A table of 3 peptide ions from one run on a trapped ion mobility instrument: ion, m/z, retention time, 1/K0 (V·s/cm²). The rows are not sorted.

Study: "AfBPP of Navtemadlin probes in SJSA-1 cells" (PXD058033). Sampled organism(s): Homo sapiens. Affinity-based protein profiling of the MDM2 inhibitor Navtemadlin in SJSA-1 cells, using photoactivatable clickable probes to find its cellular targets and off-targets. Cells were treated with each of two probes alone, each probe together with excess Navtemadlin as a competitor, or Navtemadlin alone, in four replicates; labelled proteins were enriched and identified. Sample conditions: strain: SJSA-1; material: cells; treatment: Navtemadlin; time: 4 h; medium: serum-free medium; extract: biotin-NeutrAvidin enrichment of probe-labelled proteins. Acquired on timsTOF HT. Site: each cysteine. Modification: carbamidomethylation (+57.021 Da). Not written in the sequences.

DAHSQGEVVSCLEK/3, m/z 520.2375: 7.2 min, 1/K0 0.862
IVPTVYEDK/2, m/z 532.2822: 7.7 min, 1/K0 0.904
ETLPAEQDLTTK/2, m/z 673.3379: 8.3 min, 1/K0 1.003